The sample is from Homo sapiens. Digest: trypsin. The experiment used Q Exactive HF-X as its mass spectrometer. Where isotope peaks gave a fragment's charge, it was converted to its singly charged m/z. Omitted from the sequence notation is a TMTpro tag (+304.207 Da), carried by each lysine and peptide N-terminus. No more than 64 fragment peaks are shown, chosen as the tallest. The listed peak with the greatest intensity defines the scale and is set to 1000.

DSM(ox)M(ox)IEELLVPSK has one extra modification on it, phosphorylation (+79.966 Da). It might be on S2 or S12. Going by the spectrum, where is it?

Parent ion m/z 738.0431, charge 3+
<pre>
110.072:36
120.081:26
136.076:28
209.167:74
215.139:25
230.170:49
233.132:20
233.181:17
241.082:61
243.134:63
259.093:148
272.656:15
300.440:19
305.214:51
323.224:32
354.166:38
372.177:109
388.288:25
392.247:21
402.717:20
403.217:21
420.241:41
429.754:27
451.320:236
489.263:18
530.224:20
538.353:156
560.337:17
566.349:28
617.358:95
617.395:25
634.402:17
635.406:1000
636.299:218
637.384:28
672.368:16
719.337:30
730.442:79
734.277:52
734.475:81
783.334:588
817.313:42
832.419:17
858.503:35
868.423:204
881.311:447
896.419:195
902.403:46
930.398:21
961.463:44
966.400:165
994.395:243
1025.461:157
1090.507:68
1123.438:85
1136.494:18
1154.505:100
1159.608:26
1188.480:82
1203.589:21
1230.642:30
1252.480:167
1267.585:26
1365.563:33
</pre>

Ion evidence (y_3 at 635.406, b_4 at 881.311 and b_5 at 994.395) fits S2, not S12. The modified residue is S2: DS(ph)M(ox)M(ox)IEELLVPSK.

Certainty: high
Annotation:
int. IE-CO	215.14
int. EE-H2O	241.08
int. IE	243.13
int. EE	259.09
intact tag	305.21
int. IEE-H2O	354.17
int. IEE	372.18
a_1	392.25
b_1	420.24
y_1	451.32
b_2-H3PO4	489.26
y_2	538.35
y_3-H2O	617.40
y_3	635.41
b_3-H3PO4	636.30
b_3	734.28
y_4	734.48
b_4-H3PO4	783.33
b_4-CH4SO	817.31
b_4	881.31
b_5-H3PO4	896.42
b_5-CH4SO	930.40
a_5	966.40
b_5	994.40
b_6-H3PO4	1025.46
b_6	1123.44
b_7-H3PO4	1154.51
b_7-CH4SO	1188.48
b_7	1252.48
b_8-H3PO4	1267.59
b_8	1365.56